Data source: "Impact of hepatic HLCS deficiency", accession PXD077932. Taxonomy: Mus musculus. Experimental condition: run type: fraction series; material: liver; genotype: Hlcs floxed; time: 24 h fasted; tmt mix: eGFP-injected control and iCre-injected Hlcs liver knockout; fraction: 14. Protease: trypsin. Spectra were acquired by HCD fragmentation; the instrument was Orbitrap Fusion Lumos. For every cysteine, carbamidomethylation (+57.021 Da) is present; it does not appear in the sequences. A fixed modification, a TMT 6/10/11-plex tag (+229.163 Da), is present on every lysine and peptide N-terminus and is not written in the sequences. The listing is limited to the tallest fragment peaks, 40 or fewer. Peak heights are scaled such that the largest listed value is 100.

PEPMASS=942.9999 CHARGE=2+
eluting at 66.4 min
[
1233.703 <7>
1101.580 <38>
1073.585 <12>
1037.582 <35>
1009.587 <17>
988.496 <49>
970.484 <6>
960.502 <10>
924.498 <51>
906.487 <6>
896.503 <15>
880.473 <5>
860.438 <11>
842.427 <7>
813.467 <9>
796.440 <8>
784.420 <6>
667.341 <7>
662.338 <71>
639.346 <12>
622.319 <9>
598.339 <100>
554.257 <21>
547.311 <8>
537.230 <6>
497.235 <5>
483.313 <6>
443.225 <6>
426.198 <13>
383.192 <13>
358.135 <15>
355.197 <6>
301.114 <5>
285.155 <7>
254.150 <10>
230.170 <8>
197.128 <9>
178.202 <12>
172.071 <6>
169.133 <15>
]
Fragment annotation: {"y8": 784.420, "b3 +M(+15.99)GL": 547.311, "b4 +D": 662.338, "b6 +PT": 860.438, "b7 +Q": 988.496, "b8 +L": 1101.580, "y9-NH3": 880.473, "b3-CH4SO": 483.313, "b4-CH4SO": 598.339, "b6-CH4SO": 796.440, "b6-H2O": 842.427, "b7-CH4SO": 924.498, "b7-H2O": 970.484, "b8-CH4SO": 1037.582, "b10-CH4SO": 1233.703, "a7": 960.502, "a8": 1073.585, "int(PVG)": 254.150, "int(NGI)": 285.155, "int(GEN)": 301.114, "int(GENG)": 358.135, "int(GLDP)": 383.192, "int(PVGEN)": 497.235, "int(PVGENG)": 554.257, "cleaved tag": 230.170}
Candidate: M(+15.99)GLDPTQLPVGENGIV - 90%
PTMs: oxidation on M1; Chemical formula: C79[13C]4H138N19[15N]O27S; Theoretical neutral mass: 1883.9866 Da; Mass error: -0.7 ppm; Explained intensity: 78%; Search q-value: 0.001; From protein: Methylthioribulose-1-phosphate dehydratase (Apip, Q9WVQ5); Organism: Mus musculus